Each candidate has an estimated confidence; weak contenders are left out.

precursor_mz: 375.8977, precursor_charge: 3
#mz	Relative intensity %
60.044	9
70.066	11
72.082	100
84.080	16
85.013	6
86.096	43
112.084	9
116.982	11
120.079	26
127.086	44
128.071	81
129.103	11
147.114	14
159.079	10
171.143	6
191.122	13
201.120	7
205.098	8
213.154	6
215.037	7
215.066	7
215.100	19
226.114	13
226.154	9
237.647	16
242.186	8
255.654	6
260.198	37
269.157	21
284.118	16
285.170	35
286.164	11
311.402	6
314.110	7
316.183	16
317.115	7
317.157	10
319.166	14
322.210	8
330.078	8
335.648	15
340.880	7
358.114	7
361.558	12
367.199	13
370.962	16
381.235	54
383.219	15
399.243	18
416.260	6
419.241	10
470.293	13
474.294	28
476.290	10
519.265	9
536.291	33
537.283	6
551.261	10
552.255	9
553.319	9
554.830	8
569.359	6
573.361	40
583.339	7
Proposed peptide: RQPK[+43.0058]VVDIK - 85%; alternatively none of these - 15%
Molecular formula: C49H88N16O14; Explained intensity: 38%; Cleavages seen: 5 of 8
Explained peaks: 147.114 [y1] | 260.198 [y2] | 474.294 [y4] | 237.647 [y4^2+] | 573.361 [y5] | 285.170 [b2] | 553.319 [b4] | 129.103 [y1-H2O] | 242.186 [y2-H2O] | 476.290 [y8-H2O^2+] | 536.291 [b4-NH3] | 70.066 [immonium P] | 72.082 [immonium V] | 84.080 [immonium K-NH3] | 86.096 [immonium L/I]

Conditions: Sample: Morus alba. The sample: material: suspension culture cells; extract: total protein, phenol extraction, tryptic digest. Cleavage enzyme: trypsin. The instrument was 6550 iFunnel Q-TOF LC/MS, and the fragmentation method was CID.